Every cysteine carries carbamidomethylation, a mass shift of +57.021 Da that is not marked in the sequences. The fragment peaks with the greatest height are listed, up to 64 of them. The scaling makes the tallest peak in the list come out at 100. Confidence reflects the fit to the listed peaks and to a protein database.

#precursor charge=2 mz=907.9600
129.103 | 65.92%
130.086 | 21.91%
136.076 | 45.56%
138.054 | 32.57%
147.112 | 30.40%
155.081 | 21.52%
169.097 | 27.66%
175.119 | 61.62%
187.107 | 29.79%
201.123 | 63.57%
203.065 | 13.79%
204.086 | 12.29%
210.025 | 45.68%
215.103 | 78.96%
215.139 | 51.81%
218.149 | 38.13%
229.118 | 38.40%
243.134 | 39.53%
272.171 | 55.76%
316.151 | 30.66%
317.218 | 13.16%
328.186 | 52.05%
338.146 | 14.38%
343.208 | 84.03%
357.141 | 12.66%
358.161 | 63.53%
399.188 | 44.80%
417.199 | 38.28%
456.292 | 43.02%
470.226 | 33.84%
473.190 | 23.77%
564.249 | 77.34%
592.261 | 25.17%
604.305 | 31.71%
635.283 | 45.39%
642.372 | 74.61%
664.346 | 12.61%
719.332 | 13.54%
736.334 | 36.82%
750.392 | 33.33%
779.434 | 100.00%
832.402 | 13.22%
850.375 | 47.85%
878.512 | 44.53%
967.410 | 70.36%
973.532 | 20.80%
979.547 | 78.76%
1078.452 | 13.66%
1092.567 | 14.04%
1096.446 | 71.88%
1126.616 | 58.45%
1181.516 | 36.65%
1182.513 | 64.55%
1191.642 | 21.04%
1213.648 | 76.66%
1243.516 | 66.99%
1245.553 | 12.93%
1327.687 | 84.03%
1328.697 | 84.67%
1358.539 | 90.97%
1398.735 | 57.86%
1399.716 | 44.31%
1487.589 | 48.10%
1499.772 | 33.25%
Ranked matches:
1) SDITANSFTVHWIAPR (prob. 99%)
PTMs: none
Calculated monoisotopic mass: 1813.9111 Da
Matched intensity: 40%
Bonds covered: 14 of 15
Protein's organism: Homo sapiens
Precursor neutral mass: 1813.905 Da
Fragment annotation: 175.119 [y1], 203.065 [b2], 272.171 [y2], 316.151 [b3], 343.208 [y3], 399.188 [b4-H2O], 417.199 [b4], 456.292 [y4], 470.226 [b5-H2O], 642.372 [y5], 664.346 [y11^2+], 750.392 [y13^2+], 779.434 [y6], 878.512 [y7], 979.547 [y8], 1126.616 [y9], 1213.648 [y10], 1327.687 [y11], 1328.697 [y11 isotope], 1398.735 [y12], 1499.772 [y13]

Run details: Origin (species): Homo sapiens. Conditions of this sample: material: saphenous vein tissue; clinical group: normal saphenous vein; extract: 4 M guanidine hydrochloride extract. MS/MS fragmentation: HCD.